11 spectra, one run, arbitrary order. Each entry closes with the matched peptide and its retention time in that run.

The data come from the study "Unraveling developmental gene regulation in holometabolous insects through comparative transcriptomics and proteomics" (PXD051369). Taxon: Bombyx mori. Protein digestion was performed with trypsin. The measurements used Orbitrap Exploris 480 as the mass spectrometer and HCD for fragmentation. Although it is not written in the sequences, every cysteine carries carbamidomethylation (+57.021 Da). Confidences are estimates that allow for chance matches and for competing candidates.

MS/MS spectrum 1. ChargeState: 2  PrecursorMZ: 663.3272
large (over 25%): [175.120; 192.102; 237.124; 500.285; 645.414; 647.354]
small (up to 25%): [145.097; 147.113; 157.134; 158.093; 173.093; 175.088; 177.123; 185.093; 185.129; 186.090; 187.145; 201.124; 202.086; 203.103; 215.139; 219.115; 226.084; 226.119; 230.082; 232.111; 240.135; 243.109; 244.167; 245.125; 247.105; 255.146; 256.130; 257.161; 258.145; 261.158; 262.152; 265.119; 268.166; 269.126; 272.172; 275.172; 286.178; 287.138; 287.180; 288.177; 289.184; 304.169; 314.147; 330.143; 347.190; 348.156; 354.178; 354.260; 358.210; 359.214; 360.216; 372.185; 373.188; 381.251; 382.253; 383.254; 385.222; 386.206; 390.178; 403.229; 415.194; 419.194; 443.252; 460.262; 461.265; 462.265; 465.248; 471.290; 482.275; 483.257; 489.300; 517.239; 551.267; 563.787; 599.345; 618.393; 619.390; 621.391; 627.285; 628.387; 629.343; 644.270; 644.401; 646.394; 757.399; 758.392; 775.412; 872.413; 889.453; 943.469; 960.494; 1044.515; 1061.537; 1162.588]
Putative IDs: {"YTTANQFPQQK": 0.99}
Matched peaks: 145.10: internal TA-CO, 147.11: y1, 158.09: internal AN-CO, 173.09: internal TA, 185.09: internal TT-H2O, 186.09: internal AN, 203.10: internal TT, 226.12: internal PQ, 237.12: a2, 243.11: internal NQ, 247.11: b2-H2O, 257.16: y2-H2O, 258.15: y2-NH3, 265.12: b2, 269.13: internal TAN-H2O, 275.17: y2, 287.14: internal TAN, 314.15: internal ANQ, 348.16: b3-H2O, 354.18: internal PQQ, 373.19: internal QFP, 385.22: y3-H2O, 386.21: y3-NH3, 390.18: internal NQF, 403.23: y3, 415.19: internal TANQ, 419.19: b4-H2O, 482.28: y4-H2O, 483.26: y4-NH3, 500.29: y4, 647.35: y5, 758.39: y6-NH3, 775.41: y6, 889.45: y7, 943.47: y8-NH3, 960.49: y8, 1044.52: y9-NH3, 1061.54: y9, 1162.59: y10
RT (min): 39.4

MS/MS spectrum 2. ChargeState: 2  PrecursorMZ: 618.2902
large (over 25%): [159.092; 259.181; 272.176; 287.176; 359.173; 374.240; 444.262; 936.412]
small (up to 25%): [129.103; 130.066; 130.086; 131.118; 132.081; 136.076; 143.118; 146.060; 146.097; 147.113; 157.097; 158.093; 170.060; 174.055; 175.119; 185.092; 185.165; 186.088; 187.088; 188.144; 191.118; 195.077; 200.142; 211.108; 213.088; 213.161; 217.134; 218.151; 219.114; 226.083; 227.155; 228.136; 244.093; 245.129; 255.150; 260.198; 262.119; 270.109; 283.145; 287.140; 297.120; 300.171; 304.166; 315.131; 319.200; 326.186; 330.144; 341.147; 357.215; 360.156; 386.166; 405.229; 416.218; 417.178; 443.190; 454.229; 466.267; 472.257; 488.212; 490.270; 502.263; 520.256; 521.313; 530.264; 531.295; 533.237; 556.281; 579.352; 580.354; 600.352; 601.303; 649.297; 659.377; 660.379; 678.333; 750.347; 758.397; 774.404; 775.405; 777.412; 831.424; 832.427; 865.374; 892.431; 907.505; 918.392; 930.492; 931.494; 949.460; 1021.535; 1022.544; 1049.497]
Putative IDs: {"WLADTEDMVR": 0.99}
Matched peaks: 158.09: y1-NH3, 159.09: immonium W, 175.12: y1, 272.18: a2, 300.17: b2, 405.23: y3, 520.26: y4, 649.30: y5, 750.35: y6, 865.37: y7, 918.39: y8-H2O, 936.41: y8, 1049.50: y9
RT (min): 75.1

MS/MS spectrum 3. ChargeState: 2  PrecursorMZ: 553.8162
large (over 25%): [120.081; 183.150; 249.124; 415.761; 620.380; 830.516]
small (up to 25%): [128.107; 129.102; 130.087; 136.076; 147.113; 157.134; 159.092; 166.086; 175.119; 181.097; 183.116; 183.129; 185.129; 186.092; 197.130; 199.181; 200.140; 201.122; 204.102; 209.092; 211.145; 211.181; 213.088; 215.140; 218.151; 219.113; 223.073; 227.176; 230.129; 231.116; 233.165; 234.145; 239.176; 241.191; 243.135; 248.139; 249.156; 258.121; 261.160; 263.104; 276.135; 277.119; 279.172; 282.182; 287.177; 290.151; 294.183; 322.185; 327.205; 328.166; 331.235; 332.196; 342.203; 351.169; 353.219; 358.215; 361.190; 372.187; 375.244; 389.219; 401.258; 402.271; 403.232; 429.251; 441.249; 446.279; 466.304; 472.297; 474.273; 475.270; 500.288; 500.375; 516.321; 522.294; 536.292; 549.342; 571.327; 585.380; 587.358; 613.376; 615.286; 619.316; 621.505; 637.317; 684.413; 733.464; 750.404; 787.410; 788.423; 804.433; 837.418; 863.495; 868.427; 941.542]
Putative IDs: {"FEPIAFALAK": 0.99}
Matched peaks: 120.08: immonium F, 129.10: y1-H2O, 130.09: y1-NH3, 147.11: y1, 157.13: internal IA-CO, 183.15: internal PI-CO, 185.13: internal IA, 200.14: y2-H2O, 201.12: y2-NH3, 211.15: internal PI, 218.15: y2, 219.11: internal AF, 249.12: a2, 277.12: b2, 282.18: internal PIA, 290.15: internal AFA, 331.24: y3, 332.20: internal IAF, 402.27: y4, 415.76: y8++, 429.25: internal PIAF, 500.29: internal PIAFA, 549.34: y5, 613.38: internal PIAFAL, 620.38: y6, 733.46: y7, 830.52: y8, 941.54: y9-H2O
RT (min): 101.0

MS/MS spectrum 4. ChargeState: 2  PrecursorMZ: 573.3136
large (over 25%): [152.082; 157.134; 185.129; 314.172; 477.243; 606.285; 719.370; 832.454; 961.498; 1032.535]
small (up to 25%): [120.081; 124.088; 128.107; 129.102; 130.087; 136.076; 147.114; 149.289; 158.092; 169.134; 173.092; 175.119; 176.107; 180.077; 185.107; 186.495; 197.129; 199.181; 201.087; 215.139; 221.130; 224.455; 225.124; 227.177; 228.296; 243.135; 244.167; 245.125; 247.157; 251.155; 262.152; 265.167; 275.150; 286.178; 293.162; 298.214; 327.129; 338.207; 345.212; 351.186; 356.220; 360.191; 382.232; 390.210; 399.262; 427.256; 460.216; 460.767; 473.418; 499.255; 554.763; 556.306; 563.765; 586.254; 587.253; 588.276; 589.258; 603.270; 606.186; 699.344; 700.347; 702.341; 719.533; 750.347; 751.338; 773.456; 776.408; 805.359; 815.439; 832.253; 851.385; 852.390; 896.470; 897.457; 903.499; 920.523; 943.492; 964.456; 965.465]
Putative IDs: {"LAELLESQSR": 0.99}
Matched peaks: 157.13: a2, 158.09: y1-NH3, 173.09: internal AE-CO, 175.12: y1, 185.13: b2, 199.18: internal LL-CO, 201.09: internal AE, 215.14: internal EL-CO, 225.12: internal EL-H2O, 227.18: internal LL, 243.14: internal EL, 245.13: y2-NH3, 262.15: y2, 286.18: a3, 314.17: b3, 338.21: internal ELL-H2O, 351.19: y6-H2O++, 356.22: internal ELL, 360.19: y6++, 390.21: y3, 399.26: a4, 427.26: b4, 460.22: y4-NH3, 477.24: y4, 588.28: y5-H2O, 589.26: y5-NH3, 606.29: y5, 702.34: y6-NH3, 719.37: y6, 832.45: y7, 943.49: y8-H2O, 961.50: y8, 1032.54: y9
RT (min): 59.2

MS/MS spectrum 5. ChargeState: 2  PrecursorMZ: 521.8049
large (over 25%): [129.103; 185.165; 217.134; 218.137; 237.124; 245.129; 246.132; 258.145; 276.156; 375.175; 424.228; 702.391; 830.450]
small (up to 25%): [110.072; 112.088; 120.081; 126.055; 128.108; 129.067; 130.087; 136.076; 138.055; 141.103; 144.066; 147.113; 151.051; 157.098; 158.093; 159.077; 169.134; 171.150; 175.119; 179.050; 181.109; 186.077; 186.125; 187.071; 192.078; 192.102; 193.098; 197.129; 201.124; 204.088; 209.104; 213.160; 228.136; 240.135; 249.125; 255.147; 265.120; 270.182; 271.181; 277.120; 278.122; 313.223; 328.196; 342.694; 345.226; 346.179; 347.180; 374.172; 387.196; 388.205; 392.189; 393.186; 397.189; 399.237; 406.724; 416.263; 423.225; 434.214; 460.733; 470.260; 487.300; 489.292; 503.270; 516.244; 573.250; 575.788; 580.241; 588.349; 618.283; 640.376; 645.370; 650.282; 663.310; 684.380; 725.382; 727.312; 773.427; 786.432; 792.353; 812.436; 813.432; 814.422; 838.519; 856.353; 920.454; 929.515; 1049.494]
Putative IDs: {"LVGAGGTAAGLR": 0.99}
Matched peaks: 112.09: immonium R-NH3, 158.09: y1-NH3, 175.12: y1, 185.17: a2, 213.16: b2, 228.14: internal VGA, 270.18: b3, 271.18: y2-NH3, 328.20: y3-NH3, 342.69: y8-H2O++, 345.23: y3, 399.24: y4-NH3, 406.72: y10-H2O++, 416.26: y4, 487.30: y5, 588.35: y6, 645.37: y7, 684.38: y8-H2O, 702.39: y8, 773.43: y9, 812.44: y10-H2O, 830.45: y10, 929.52: y11
RT (min): 47.0

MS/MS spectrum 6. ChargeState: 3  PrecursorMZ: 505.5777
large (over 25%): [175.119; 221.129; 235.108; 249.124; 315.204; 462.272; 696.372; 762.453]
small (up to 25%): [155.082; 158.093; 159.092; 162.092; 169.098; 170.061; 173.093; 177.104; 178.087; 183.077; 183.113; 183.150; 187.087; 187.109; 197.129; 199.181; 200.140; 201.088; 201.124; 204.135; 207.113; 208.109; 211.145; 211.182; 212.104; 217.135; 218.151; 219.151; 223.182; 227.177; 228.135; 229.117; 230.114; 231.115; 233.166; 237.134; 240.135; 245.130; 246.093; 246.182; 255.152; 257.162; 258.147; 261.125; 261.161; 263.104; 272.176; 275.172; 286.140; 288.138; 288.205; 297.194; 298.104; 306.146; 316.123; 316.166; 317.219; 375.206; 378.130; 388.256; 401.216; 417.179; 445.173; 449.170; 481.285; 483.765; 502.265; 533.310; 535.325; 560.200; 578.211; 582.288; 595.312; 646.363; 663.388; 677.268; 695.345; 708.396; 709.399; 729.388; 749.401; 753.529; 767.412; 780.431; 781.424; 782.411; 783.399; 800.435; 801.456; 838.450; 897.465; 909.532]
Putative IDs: {"EADFDVAAYAFPAK": 0.99}
Matched peaks: 173.09: a2, 183.08: b2-H2O, 200.14: y2-H2O, 201.09: b2, 201.12: y2-NH3, 218.15: y2, 286.14: internal DVA, 297.19: y3-H2O, 298.10: b3-H2O, 306.15: internal AAY, 315.20: y3, 316.17: internal AFP, 378.13: internal DFD, 445.17: b4-H2O, 449.17: internal ADFD, 462.27: y4, 533.31: y5, 560.20: b5-H2O, 578.21: b5, 696.37: y6, 767.41: y7, 838.45: y8
RT (min): 97.1

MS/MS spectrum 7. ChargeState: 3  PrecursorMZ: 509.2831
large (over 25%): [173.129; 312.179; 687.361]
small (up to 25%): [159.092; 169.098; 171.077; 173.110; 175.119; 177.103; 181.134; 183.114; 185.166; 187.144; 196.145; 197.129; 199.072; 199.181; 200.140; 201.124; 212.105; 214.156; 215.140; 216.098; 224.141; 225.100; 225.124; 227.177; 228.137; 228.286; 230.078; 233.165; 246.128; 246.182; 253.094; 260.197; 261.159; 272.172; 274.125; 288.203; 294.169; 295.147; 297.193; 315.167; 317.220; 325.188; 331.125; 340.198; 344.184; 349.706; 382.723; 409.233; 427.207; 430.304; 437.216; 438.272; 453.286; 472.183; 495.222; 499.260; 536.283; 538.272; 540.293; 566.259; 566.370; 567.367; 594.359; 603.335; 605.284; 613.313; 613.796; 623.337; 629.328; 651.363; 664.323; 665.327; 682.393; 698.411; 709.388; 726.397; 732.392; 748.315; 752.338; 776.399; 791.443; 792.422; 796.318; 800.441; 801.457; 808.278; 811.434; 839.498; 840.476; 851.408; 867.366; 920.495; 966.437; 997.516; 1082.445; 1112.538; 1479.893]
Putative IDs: {"CLKPGGLLFIDHR": 0.99}
Matched peaks: 175.12: y1, 212.11: internal PGG, 228.14: internal GGL, 246.13: a2, 274.13: b2, 294.17: y2-H2O, 295.15: y2-NH3, 312.18: y2, 325.19: internal PGGL, 340.20: internal KPGG, 344.18: y5++, 427.21: y3, 438.27: internal PGGLL, 538.27: b5-H2O, 540.29: y4, 613.31: b6, 687.36: y5, 726.40: b7, 800.44: y6
Another precursor seems to contribute: SLTNDWEDHLAVK/3 at m/z 509.92, with 201.12: b2, 246.18: y2, 317.22: y3, 430.30: y4, 682.39: y6, 811.43: y7, 997.52: y8, 1112.54: y9
RT (min): 73.4

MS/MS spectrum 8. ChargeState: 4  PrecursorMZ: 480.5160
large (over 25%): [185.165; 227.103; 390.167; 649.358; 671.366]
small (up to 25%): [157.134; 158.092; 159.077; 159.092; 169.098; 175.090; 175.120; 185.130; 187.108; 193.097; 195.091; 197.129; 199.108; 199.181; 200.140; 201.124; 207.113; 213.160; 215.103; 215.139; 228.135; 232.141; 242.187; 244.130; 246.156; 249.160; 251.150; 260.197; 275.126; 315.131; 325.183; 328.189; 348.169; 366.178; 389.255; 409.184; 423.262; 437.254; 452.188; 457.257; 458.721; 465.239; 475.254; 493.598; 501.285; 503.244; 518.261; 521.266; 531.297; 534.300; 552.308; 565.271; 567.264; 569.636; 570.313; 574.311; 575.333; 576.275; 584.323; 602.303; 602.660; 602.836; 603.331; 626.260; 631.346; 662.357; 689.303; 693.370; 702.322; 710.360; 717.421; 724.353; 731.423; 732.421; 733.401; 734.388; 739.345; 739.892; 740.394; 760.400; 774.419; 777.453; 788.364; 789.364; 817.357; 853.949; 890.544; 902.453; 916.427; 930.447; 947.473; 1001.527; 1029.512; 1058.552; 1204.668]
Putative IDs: {"LVDLHHGEQLKPEYLK": 0.99}
Matched peaks: 185.17: a2, 213.16: b2, 242.19: y2-H2O, 260.20: y2, 315.13: internal GEQ, 325.18: y5++, 328.19: b3, 366.18: internal DLH, 390.17: internal PEY, 423.26: y3, 437.25: y7-NH3++, 452.19: internal HGEQ, 493.60: y12+++, 501.29: y8-NH3++, 518.26: internal KPEY, 531.30: y13+++, 534.30: y4-H2O, 552.31: y4, 569.64: y14+++, 602.66: y15+++, 602.84: y10++, 631.35: y5-H2O, 649.36: y5, 662.36: y11-H2O++, 671.37: y11++, 739.89: y12++, 740.39: b13-NH3++, 777.45: y6, 853.95: y14++, 890.54: y7, 1001.53: a9, 1029.51: b9, 1204.67: y10
RT (min): 57.3

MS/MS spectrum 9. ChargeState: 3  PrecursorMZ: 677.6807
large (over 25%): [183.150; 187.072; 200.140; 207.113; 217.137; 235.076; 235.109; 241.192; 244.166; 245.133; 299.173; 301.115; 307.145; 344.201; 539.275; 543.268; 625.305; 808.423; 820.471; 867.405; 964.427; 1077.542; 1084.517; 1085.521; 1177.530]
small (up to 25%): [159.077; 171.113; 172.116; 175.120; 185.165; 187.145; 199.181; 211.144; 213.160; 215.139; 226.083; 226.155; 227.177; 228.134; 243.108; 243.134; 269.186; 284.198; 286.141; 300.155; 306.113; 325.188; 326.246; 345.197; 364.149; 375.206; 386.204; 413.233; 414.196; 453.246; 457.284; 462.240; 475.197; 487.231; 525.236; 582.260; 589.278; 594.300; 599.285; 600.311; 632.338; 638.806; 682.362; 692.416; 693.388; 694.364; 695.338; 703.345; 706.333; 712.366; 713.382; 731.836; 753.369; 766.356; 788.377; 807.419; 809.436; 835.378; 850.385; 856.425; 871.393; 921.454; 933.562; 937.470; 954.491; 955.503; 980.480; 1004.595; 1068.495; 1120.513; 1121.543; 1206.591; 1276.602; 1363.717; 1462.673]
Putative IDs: {"GENIQGLIEPINQYSMPK": 0.99}
Matched peaks: 159.08: a2, 187.07: b2, 226.16: y2-H2O, 244.17: y2, 284.20: internal GLI, 299.17: internal IQG, 301.12: b3, 325.19: internal PIN, 375.21: y3, 386.20: a4, 414.20: b4, 453.25: internal PINQ, 462.24: y4, 525.24: b5-NH3, 539.28: y9++, 582.26: b6-NH3, 599.29: b6, 625.31: y5, 695.34: b7-NH3, 703.35: internal PINQYS, 712.37: b7, 753.37: y6, 808.42: b8-NH3, 850.39: y7-NH3, 867.41: y7, 937.47: b9-NH3, 954.49: b9, 980.48: y8, 1077.54: y9, 1206.59: y10
Another precursor seems to contribute: MLVLLGEVGGVEEYHVCK/3 at m/z 678.02, with 245.13: b2, 307.15: y2, 344.20: b3, 457.28: b4, 543.27: y4, 706.33: y5, 835.38: y6, 964.43: y7, 1120.51: y9, 1177.53: y10, 1276.60: y11, 1462.67: y13
RT (min): 98.4

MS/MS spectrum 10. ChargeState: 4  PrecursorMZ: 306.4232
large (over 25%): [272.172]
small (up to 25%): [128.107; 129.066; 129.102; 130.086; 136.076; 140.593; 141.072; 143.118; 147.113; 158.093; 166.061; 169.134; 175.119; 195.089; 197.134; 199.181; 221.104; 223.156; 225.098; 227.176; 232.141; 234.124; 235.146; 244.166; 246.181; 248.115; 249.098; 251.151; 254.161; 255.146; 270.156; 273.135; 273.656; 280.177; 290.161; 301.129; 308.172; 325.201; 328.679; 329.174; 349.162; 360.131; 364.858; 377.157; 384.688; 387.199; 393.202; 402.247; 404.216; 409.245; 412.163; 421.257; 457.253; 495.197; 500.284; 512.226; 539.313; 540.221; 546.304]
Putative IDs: {"LHGLQQHYVK": 0.99}
Matched peaks: 129.10: y1-H2O, 130.09: y1-NH3, 136.08: immonium Y, 147.11: y1, 223.16: a2, 246.18: y2, 251.15: b2, 273.66: y4++, 280.18: a3, 290.16: b3-H2O, 308.17: b3, 329.17: y5-NH3++, 393.20: y6-NH3++, 409.25: y3, 421.26: b4, 546.30: y4
RT (min): 32.3

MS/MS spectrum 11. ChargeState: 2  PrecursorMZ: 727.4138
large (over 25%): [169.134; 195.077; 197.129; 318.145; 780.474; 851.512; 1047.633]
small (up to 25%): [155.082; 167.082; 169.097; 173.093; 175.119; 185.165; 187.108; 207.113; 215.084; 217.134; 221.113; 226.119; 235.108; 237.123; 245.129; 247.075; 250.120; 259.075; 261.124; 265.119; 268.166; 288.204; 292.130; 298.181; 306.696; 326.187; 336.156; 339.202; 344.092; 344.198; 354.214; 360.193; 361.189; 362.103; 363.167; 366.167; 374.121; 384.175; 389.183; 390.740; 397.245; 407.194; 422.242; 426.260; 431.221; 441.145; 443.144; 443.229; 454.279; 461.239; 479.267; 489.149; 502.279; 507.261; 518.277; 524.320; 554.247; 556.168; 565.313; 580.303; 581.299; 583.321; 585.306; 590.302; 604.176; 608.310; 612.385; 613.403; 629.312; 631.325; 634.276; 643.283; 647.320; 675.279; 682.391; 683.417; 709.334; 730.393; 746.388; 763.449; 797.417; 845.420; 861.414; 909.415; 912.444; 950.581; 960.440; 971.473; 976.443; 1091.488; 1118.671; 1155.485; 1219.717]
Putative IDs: {"YATAPVAPAPVVAAR": 0.99}
Matched peaks: 155.08: internal AT-H2O, 169.10: internal AP, 169.13: internal PV-CO, 173.09: internal AT, 175.12: y1, 197.13: internal PV, 207.11: a2, 235.11: b2, 268.17: internal APV, 318.15: b3-H2O, 336.16: b3, 339.20: internal APVA, 389.18: b4-H2O, 390.74: y8++, 407.19: b4, 426.26: y9++, 524.32: y11++, 585.31: b6-H2O, 612.39: y6, 683.42: y7, 763.45: y8-NH3, 780.47: y8, 851.51: y9, 950.58: y10, 1047.63: y11, 1118.67: y12, 1219.72: y13
RT (min): 69.5